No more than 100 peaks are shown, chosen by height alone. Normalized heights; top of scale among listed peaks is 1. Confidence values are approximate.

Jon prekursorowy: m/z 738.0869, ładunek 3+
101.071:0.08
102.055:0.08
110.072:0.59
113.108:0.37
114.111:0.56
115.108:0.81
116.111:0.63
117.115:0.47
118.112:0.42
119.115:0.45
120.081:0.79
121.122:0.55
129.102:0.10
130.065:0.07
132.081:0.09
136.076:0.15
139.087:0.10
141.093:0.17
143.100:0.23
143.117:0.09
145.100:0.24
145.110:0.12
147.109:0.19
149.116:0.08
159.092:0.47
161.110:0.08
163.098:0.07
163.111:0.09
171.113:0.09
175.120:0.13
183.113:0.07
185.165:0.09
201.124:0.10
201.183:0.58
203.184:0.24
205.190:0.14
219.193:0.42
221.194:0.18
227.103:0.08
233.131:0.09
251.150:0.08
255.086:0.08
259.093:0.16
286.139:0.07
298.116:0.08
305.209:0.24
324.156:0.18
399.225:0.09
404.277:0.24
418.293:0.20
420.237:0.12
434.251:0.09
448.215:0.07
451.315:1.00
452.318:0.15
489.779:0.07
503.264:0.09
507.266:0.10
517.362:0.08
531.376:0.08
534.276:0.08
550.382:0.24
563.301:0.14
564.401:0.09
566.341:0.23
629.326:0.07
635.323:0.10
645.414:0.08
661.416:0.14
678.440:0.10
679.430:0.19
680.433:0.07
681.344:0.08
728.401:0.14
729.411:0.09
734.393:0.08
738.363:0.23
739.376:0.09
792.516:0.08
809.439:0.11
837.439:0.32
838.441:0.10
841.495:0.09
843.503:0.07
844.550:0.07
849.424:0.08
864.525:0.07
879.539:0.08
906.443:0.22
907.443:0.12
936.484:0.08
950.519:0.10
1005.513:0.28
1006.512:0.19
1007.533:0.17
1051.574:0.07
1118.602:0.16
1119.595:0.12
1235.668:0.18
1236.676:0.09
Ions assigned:
ion	m/z
y1 +K(itraq8)	451.315
y2 +V	550.382
y3 +Q	678.440
y4 +W	864.525
b1 +(itraq8)-D	420.237
b2 +N	534.276
b3 +F	681.344
b5 +GV	837.439
b6 +L	950.519
b7 +G	1007.533
y3-NH3	661.416
a5	809.439
internal-GLD	286.139
imm Q	101.071
imm W	159.092
tag ion	305.209
reporter	113.108
reporter	114.111
reporter	115.108
reporter	116.111
reporter	117.115
reporter	118.112
reporter	119.115
reporter	121.122
y1 M+1	452.318
b5 M+1	838.441
Assignment: (itraq8)-DNFGVLGLDLWQVK(itraq8) (99%)
Modifications: an iTRAQ 8-plex tag on the N-terminus and an iTRAQ 8-plex tag on K14; Calculated monoisotopic mass: 2211.2513 Da; Precursor error: -5.6 ppm; Explained intensity: 42%; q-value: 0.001; Cleavage: one end was not made by the enzyme

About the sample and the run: Species sampled: Homo sapiens. Sample conditions: material: uterosacral ligament connective tissue. Protein cleavage by trypsin. The peptides were measured on Q Exactive.